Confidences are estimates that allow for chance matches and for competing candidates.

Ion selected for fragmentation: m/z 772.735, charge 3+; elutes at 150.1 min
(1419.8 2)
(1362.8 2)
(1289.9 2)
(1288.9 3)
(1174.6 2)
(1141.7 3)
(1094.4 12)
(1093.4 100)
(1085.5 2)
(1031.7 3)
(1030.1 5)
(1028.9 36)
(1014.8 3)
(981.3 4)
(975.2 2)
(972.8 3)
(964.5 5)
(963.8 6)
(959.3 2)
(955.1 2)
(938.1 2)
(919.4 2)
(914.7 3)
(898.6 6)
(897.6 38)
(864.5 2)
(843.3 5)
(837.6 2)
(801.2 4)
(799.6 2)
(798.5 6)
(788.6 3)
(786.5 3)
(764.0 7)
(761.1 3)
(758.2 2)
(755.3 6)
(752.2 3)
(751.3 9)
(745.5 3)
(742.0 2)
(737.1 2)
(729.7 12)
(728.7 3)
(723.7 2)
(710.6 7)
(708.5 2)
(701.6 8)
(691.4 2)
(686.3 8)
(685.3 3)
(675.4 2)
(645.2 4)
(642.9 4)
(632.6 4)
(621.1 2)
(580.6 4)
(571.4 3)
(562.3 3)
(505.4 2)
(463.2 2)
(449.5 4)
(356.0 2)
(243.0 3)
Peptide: [+43.0058]-ELRDQLVPFMEGLLNKEEI
ID confidence: 75%
Other contenders: anything else (confidence 25%)
Neutral mass: 2315.183 Da
Interpreted peaks: 571.4 b9^2 | 632.6 y5 | 685.3 b5 | 701.6 b11^2 or y12-18^2 | 710.6 y12^2 | 745.5 y6 | 751.3 y13-18^2 | 786.5 b13^2 | 798.5 b6 | 799.6 b6+i | 843.3 b14^2 | 897.6 b7 | 938.1 y16^2 | 1028.9 b17^2 | 1093.4 b18^2 | 1141.7 b9 | 1419.8 y12

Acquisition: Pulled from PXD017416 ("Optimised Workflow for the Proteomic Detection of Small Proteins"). The sample derives from Bacillus subtilis subsp. subtilis str. 168. Conditions of this sample: strain: 168 trp+; material: cells; extract: Lys-C digest; method: LTQ Orbitrap Elite, CID. How were the ions fragmented? By CID. Fragment masses are of low resolution, good to about 0.5 m/z.